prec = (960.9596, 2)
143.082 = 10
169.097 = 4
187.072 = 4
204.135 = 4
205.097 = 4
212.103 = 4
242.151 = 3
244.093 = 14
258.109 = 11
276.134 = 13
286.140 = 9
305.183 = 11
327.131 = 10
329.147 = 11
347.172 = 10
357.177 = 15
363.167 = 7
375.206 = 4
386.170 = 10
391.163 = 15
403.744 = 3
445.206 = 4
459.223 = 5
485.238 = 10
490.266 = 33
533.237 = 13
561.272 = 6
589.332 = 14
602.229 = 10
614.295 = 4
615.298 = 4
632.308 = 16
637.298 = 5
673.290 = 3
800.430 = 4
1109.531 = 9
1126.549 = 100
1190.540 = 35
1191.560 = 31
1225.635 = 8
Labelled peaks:
ion	m/z
b2	143.082
y2	204.135
b3	242.151
int(DAG)	244.093
int(AGF)	276.134
int(AVD)	286.140
y3	305.183
int(PND)	327.131
b4	357.177
int(AGFV)	375.206
int(DAGF)	391.163
b6	485.238
y5	490.266
y6	589.332
int(PNDM[Oxidation]Q)	602.229
b7-H2O	614.295
b7	632.308
y8-CH4SO	800.430
y11-CH4SO	1126.549
y11	1190.540
Rank 1: AAVDAGFVPNDM[Oxidation]QVGQTGK [very strong, 99%]
PTMs: oxidation on M12
Elemental formula: C81H129N23O29S
Intensity explained: 68%
Cleavages seen: 10 of 18
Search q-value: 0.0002
Species: Mus musculus
Residues whose order the peaks leave open: A5-G6, P9-Q13, G15-Q16, G18-K19

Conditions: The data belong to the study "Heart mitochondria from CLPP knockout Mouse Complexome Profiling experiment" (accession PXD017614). Species: Mus musculus. Proteolytic enzyme: trypsin. Instrument of acquisition: Q Exactive. Note that fragments of known charge are reported as if singly charged.